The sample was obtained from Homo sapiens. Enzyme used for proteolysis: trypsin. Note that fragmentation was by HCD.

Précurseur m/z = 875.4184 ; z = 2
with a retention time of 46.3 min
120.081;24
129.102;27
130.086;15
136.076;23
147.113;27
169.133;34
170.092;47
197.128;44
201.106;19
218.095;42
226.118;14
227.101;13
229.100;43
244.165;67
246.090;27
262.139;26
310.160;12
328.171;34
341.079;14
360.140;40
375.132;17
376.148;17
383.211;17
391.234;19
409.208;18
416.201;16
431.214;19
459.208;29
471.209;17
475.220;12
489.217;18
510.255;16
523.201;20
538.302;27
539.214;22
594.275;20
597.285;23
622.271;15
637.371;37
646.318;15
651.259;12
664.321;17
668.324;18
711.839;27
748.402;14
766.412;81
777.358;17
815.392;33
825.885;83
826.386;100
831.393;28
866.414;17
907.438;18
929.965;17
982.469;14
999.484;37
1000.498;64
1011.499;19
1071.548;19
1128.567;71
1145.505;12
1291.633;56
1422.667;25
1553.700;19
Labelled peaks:
147.11 → y1 +K
262.14 → y2 +D
409.21 → y3 +F
510.26 → y4 +T
597.29 → y5 +S
668.32 → y6 +A
815.39 → y7 +F
1071.55 → y10 +AGK
1128.57 → y11 +G
1291.63 → y12 +Y
646.32 → y12^2
1422.67 → y13 +M
711.84 → y13^2
1553.70 → y14 +M
777.36 → y14^2
825.89 → y15^2 +P
197.13 → b2 +VP
328.17 → b3 +M
459.21 → b4 +M
622.27 → b5 +Y
129.10 → y1-H2O
130.09 → y1-NH3
310.16 → b3-H2O
169.13 → a2
431.21 → a4
594.28 → a5
866.41 → prec-H2O^2
201.11 → internal PM-CO
229.10 → internal PM
360.14 → internal PMM
523.20 → internal PMMY
651.26 → internal PMMYGA
120.08 → Imm-F
136.08 → Imm-Y
826.39 → y15^2 M+1
Best hit: VPMMYGAGKFASTFDK
ID confidence: 99%
Mods: none
Theoretical neutral mass: 1748.8266 Da
Mass error: -2.5 ppm
Matched intensity: 58%
From protein: Protein Z-dependent protease inhibitor (SERPINA10, Q9UK55)
Organism: Homo sapiens
Measured neutral mass: 1748.822 Da